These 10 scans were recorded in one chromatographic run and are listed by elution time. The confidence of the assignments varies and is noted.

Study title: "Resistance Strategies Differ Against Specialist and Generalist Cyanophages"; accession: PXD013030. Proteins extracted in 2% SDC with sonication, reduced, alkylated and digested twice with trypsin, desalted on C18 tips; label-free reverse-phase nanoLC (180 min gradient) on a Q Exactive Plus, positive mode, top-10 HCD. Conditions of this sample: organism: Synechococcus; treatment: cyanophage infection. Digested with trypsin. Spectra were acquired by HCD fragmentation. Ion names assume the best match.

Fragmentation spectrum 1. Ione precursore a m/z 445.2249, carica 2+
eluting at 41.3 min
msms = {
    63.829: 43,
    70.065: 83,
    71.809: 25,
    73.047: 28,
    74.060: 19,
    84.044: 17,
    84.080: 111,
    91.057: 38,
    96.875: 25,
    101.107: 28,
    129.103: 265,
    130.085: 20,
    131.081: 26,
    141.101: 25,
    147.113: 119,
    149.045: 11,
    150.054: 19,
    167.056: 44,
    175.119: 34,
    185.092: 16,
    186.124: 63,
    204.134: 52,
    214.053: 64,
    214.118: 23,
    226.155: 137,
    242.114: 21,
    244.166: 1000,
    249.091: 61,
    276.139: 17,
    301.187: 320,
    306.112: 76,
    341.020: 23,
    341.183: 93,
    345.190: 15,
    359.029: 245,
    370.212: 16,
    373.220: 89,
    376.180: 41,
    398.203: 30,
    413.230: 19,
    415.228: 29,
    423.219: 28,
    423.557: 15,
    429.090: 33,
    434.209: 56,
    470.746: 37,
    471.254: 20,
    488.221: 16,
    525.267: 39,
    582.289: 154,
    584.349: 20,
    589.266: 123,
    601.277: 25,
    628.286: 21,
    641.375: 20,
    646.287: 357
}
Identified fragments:
147.113	y1+ +K
244.166	y2+ +P
306.112	b2+ +(cam)-TM(ox)
434.209	b3+ +K
646.287	b5+ +PD
129.103	y1-H2O+
130.085	y1-NH3+
226.155	y2-H2O+
341.183	y3-H2O+
242.114	b2-CH4SO+
370.212	b3-CH4SO+
582.289	b5-CH4SO+
131.081	a1+
413.230	precursor-CH4SO++
276.139	internal M(ox)K
488.221	internal M(ox)KPD
70.065	immonium P
74.060	immonium T
84.080	immonium K-NH3
101.107	immonium K
Best hit: (cam)-TM(ox)KPDPK [40%]; or another sequence or form [60%]

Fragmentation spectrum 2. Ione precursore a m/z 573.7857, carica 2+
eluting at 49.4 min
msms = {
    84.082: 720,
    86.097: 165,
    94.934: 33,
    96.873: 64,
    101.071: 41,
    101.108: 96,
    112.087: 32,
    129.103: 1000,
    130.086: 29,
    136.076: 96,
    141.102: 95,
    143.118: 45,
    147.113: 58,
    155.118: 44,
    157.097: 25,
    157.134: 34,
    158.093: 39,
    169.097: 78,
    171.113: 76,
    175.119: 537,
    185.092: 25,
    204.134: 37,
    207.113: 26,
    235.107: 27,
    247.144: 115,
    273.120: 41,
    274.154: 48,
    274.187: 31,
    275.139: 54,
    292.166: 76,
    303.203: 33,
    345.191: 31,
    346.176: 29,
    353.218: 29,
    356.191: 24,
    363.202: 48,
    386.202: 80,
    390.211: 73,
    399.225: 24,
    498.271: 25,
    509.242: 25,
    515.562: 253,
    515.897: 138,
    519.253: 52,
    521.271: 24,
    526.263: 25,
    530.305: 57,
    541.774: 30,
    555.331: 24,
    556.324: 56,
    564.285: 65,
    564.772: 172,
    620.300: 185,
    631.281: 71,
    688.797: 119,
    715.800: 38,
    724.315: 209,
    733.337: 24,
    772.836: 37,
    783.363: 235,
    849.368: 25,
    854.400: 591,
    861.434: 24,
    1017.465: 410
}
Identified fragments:
175.119	y1+ +R
390.211	y3+ +SQ
519.253	y4+ +E
620.300	y5+ +T
783.363	y6+ +Y
854.400	y7+ +A
1017.465	y8+ +Y
292.166	b2+ +KY
363.202	b3+ +A
526.263	b4+ +Y
158.093	y1-NH3+
274.154	b2-H2O+
275.139	b2-NH3+
345.191	b3-H2O+
346.176	b3-NH3+
101.108	a1+
498.271	a4+
564.772	precursor-NH3++
207.113	internal YA-CO
235.107	internal YA
84.082	immonium K-NH3
101.071	immonium Q
112.087	immonium R-NH3
136.076	immonium Y
Best hit: KYAYTESQR picked at isotope +1 [99%]
Backbone bonds with an ion: 7 of 8; Stretches of unproven order: S7-Q8

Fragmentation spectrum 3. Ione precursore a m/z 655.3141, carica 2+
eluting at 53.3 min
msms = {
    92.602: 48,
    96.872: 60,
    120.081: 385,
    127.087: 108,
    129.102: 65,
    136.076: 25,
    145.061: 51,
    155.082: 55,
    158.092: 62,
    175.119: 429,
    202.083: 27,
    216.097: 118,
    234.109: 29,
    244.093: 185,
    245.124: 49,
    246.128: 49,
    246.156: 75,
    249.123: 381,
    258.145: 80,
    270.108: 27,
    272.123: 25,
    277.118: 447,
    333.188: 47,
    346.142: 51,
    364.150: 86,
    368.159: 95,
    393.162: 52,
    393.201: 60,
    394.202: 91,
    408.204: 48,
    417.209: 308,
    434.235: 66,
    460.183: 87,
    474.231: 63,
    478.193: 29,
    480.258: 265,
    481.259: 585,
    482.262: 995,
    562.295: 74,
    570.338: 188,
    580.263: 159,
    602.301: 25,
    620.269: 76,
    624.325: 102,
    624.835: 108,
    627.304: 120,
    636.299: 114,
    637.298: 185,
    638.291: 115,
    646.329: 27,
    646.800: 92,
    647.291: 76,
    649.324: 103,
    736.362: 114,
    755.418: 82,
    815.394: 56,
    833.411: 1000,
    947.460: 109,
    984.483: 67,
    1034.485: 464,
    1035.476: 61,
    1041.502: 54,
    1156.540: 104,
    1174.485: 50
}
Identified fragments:
175.119	y1+ +R
246.156	y2+ +A
570.338	y5+ +PQV
755.418	y7+ +GQ
984.483	y10+ +GGN(deam)
1041.502	y11+ +G
155.082	b2+ +GP
158.092	y1-NH3+
127.087	a2+
646.800	precursor-NH3++
Best hit: GPNGGGN(deam)GQPQVAR [60%]; or another sequence or form [40%]

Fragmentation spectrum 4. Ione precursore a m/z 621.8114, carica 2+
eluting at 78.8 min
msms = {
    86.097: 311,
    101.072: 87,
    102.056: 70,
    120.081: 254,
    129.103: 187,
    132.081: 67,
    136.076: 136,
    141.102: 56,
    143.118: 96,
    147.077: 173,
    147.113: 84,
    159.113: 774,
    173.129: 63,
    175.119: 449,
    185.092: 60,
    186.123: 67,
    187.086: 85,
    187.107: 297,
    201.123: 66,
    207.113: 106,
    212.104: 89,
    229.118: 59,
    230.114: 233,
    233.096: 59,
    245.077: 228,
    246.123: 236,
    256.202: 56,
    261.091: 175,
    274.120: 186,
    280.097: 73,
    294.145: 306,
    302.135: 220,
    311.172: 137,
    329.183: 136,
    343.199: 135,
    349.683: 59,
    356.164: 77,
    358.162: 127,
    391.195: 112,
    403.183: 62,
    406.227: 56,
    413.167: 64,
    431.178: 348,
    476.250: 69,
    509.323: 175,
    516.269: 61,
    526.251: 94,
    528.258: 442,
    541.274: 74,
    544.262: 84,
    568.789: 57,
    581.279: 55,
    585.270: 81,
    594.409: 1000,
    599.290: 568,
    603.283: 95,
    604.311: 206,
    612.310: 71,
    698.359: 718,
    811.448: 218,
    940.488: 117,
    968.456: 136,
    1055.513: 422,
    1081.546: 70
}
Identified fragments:
175.119	y1+ +R
391.195	y3+ +TD
528.258	y4+ +H
599.290	y5+ +A
698.359	y6+ +V
349.683	y6++
811.448	y7+ +I
406.227	y7++
940.488	y8+ +E
1055.513	y9+ +D
187.107	b2+ +SV
302.135	b3+ +D
431.178	b4+ +E
544.262	b5+ +I
581.279	y5-H2O+
568.789	y10-H2O++
413.167	b4-H2O+
526.251	b5-H2O+
159.113	a2+
403.183	a4+
516.269	a5+
612.310	precursor-H2O++
245.077	internal DE
358.162	internal DEI
86.097	immonium L/I
102.056	immonium E
Best hit: SVDEIVAHTDR picked at isotope +1 [99%]
Backbone bonds with an ion: 8 of 10; Stretches of unproven order: S1-V2, T9-D10

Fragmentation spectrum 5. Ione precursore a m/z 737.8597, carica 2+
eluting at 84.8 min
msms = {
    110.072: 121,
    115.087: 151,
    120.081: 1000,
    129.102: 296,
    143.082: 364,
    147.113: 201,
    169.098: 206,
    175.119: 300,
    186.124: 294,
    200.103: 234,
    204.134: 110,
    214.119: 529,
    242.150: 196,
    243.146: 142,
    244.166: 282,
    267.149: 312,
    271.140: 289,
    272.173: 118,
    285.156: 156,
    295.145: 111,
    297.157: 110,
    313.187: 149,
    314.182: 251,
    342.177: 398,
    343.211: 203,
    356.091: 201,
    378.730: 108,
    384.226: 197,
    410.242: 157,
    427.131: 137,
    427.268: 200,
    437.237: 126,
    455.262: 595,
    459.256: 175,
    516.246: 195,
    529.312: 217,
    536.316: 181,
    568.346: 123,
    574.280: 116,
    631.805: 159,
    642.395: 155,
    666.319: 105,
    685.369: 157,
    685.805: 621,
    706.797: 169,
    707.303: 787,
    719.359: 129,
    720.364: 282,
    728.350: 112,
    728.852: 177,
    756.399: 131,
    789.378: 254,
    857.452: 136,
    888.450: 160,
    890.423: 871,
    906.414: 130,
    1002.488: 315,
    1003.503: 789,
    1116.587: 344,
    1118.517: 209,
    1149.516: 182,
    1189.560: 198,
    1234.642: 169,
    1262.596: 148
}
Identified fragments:
175.119	y1+ +R
529.312	y4+ +PKE
642.395	y5+ +L
1118.517	y9+
1189.560	y10+ +A
666.319	y12++ +AA
143.082	b2+ +AA
214.119	b3+ +A
285.156	b4+ +A
267.149	b4-H2O+
115.087	a2+
186.124	a3+
728.350	precursor-H2O++
728.852	precursor-H2O++ M+1
Best hit: AAAAADDMDLPKER picked at isotope +1 [99%]
Backbone bonds with an ion: 7 of 13; Stretches of unproven order: D6-D9, P11-E13

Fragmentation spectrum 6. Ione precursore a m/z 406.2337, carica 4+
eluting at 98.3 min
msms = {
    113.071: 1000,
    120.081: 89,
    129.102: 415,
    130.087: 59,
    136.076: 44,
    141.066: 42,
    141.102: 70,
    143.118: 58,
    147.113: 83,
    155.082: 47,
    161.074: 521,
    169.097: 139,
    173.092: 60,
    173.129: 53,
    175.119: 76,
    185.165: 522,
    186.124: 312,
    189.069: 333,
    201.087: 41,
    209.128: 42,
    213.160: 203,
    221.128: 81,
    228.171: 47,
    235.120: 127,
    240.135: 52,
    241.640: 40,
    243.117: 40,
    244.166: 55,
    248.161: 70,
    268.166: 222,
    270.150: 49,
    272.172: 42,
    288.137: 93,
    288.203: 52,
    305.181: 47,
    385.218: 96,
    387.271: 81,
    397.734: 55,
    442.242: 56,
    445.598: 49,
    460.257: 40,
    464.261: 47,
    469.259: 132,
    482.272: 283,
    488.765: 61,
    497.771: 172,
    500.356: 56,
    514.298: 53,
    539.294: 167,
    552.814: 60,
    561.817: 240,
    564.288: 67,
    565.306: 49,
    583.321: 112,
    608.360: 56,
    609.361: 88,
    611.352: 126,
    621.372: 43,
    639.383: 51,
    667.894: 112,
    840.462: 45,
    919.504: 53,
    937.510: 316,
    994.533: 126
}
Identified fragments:
147.113	y1+ +K
248.161	y2+ +T
385.218	y3+ +H
482.272	y4+ +P
241.640	y4++
583.321	y5+ +T
840.462	y8+ +GSI
937.510	y9+ +P
469.259	y9++
561.817	y10++ +K(cam)
611.352	y11++ +V
667.894	y12++ +L
445.598	y12+++
189.069	b2+ +GM
288.137	b3+ +V
129.102	y1-H2O+
130.087	y1-NH3+
464.261	y4-H2O+
565.306	y5-H2O+
919.504	y9-H2O+
460.257	y9-H2O++
552.814	y10-H2O++
161.074	a2+
Best hit: GMVLVK(cam)PGSITPHTK [75%]; or another sequence or form [25%]

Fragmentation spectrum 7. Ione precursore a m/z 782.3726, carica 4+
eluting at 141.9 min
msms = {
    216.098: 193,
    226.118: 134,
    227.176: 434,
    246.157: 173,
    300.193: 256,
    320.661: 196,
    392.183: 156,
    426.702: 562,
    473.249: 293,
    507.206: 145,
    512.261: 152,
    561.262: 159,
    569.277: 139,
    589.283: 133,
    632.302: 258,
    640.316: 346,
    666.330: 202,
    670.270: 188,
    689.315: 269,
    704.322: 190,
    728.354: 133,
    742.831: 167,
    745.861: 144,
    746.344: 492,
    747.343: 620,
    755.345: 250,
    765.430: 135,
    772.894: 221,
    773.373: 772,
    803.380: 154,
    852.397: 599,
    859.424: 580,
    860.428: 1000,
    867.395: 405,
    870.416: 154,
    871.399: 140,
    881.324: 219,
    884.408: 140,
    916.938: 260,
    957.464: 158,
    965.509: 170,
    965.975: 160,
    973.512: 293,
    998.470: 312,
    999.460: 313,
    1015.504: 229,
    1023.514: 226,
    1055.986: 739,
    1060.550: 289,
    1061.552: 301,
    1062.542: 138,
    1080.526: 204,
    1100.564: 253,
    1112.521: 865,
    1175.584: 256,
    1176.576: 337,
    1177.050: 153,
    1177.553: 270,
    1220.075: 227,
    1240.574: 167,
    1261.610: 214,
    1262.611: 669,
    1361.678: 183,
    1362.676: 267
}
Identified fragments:
512.261	y4+
569.277	y5+ +G
640.316	y6+ +A
320.661	y6++
755.345	y7+ +D
852.397	y8+ +P
426.702	y8++
1112.521	y10+ +PY
1240.574	y12+ +GA
689.315	y13++ +H
745.861	y14++ +L
803.380	y15++ +D
867.395	y16++ +Q
916.938	y17++ +V
998.470	y18++ +Y
1055.986	y19++ +D
704.322	y19+++
1220.075	y22++ +SQI
227.176	b2+ +LI
773.373	b7+
1177.050	b21-NH3++
216.098	internal SQ
226.118	internal GAP
392.183	internal IDY
1177.553	b21-NH3++ M+1
Best hit: LIANNC(cam)SQIDYVQDLHGAPYPDAGHAER picked at isotope +2 [90%]
Backbone bonds with an ion: 17 of 27; Stretches of unproven order: A3-C6, Q8-I9, G17-A18, P19-Y20, H25-R28

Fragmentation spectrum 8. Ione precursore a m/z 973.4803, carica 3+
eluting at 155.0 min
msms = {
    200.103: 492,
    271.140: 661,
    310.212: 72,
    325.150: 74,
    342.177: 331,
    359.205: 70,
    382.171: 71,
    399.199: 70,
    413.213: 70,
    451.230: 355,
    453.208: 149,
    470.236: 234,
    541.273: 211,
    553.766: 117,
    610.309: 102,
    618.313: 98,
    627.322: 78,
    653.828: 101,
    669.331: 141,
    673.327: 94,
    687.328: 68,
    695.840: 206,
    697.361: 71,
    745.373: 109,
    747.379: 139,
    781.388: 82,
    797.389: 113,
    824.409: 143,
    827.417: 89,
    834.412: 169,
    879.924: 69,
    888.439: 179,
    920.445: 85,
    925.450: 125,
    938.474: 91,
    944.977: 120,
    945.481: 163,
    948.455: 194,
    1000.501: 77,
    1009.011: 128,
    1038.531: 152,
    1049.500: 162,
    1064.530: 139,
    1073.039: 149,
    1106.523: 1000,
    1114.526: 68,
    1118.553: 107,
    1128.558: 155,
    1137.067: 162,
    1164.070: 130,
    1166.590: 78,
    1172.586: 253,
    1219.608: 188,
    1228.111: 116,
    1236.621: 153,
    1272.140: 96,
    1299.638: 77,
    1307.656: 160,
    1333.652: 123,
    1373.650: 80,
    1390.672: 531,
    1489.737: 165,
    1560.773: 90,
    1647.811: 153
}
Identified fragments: no assignments
Best hit: not identified

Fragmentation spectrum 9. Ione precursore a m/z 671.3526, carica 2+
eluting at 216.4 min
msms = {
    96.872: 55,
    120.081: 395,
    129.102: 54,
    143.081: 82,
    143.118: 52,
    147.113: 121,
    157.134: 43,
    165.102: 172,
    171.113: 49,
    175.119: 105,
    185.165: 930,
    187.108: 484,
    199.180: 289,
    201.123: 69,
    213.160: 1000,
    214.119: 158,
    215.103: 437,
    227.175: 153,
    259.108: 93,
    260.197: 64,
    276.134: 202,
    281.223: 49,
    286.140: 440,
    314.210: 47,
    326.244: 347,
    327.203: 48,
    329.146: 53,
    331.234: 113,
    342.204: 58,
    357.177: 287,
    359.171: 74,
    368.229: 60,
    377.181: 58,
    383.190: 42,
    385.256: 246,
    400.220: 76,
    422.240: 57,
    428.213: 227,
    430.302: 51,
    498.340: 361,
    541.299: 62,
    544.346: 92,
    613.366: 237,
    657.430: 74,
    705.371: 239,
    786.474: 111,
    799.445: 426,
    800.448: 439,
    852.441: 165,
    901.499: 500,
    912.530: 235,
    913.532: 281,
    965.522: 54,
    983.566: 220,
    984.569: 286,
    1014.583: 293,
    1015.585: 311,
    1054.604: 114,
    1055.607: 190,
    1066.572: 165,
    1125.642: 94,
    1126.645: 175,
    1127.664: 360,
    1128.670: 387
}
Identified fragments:
147.113	y1+ +K
422.240	y3+ +FQ
705.371	y5+ +PW
852.441	y6+ +F
965.522	y7+ +I
1066.572	y8+ +T
276.134	b2+ +FQ
377.181	b3+ +T
129.102	y1-H2O+
259.108	b2-NH3+
359.171	b3-H2O+
120.081	immonium F
Best hit: FQTIFPWFQK [90%]
Backbone bonds with an ion: 6 of 9; Specificity: one end was not made by the enzyme; Stretches of unproven order: F1-Q2, P6-W7, F8-Q9

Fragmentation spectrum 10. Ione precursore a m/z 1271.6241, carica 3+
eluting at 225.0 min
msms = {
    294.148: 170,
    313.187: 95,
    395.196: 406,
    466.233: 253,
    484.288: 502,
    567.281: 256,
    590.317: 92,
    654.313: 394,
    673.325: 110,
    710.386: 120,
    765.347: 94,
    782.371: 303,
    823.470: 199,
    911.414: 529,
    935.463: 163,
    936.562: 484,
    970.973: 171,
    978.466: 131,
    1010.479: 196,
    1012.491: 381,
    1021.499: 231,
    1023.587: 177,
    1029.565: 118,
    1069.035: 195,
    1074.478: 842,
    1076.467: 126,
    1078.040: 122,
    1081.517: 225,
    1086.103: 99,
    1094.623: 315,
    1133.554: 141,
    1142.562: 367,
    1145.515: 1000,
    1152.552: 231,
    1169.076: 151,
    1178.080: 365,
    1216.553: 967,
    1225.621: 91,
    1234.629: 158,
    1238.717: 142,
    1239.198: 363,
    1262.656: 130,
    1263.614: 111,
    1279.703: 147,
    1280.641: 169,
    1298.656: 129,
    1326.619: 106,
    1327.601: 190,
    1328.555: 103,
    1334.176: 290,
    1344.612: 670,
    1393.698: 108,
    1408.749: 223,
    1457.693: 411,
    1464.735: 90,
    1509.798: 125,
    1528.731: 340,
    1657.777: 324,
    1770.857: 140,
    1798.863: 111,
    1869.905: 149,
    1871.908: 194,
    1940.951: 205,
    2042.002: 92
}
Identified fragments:
294.148	y2+ +M(ox)K
395.196	y3+ +T
466.233	y4+ +A
567.281	y5+ +T
654.313	y6+ +S
782.371	y7+ +Q
911.414	y8+ +E
1074.478	y9+ +Y
1145.515	y10+ +A
1216.553	y11+ +A
1344.612	y12+ +Q
1457.693	y13+ +L
1528.731	y14+ +A
1657.777	y15+ +E
1770.857	y16+ +L
1871.908	y17+ +T
484.288	b4+
710.386	b6+ +PE
823.470	b7+ +L
936.562	b8+ +L
1023.587	b9+ +S
1094.623	b10+ +A
1279.703	b12+ +GQ
1408.749	b13+ +E
1509.798	b14+ +T
1798.863	b16+ +C(cam)E
1869.905	b17+ +A
935.463	b17++
1940.951	b18+ +A
970.973	b18++
2042.002	b19+ +T
1021.499	b19++
1078.040	b20++ +L
1142.562	b21++ +E
1178.080	b22++ +A
1234.629	b23++ +L
1298.656	b24++ +Q
1334.176	b25++ +A
590.317	y6-CH4SO+
765.347	y7-NH3+
1010.479	y9-CH4SO+
1081.517	y10-CH4SO+
1152.552	y11-CH4SO+
1393.698	y13-CH4SO+
1464.735	y14-CH4SO+
1012.491	b19-H2O++
1069.035	b20-H2O++
1133.554	b21-H2O++
1169.076	b22-H2O++
1225.621	b23-H2O++
313.187	internal ALQ
Best hit: VRLDPELLSAGQETC(cam)EAATLEALQAAYEQSTATM(ox)K picked at isotope +1 [99%]
Backbone bonds with an ion: 27 of 34; Stretches of unproven order: V1-D4, P5-E6, G11-Q12, C15-E16, M34-K35